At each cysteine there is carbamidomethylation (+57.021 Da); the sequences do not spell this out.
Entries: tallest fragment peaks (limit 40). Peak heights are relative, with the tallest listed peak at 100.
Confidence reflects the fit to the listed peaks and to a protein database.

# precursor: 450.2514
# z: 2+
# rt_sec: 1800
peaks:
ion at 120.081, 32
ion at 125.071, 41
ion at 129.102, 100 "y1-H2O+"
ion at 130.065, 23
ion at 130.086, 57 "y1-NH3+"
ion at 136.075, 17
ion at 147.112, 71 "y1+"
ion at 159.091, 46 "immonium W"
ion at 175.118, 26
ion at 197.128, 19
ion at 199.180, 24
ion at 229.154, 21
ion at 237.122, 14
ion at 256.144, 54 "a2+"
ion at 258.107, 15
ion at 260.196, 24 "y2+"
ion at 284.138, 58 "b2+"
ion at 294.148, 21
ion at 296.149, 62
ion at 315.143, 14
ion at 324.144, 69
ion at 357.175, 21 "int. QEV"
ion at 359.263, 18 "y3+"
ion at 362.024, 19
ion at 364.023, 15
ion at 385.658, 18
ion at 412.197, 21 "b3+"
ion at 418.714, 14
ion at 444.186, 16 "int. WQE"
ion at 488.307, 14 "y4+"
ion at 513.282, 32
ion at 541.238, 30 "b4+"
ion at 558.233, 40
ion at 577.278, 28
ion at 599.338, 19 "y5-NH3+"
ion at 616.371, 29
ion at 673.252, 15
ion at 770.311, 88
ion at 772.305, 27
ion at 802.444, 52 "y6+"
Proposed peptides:
1. PWQEVLK [firm, 99%]
Mods: none | Theoretical neutral mass: 898.4913 Da | Matched intensity: 45% | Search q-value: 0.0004 | Measured neutral mass: 898.488 Da | Stretches of unproven order: none

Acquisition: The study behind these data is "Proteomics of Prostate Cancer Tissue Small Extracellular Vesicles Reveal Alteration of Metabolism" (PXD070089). The sample was sourced from Mus musculus. Sample details: material: prostate tissue small extracellular vesicles; extract: ultracentrifugation with iodixanol density cushion. Protease: trypsin. Note that the data were acquired on Q Exactive HF with HCD fragmentation.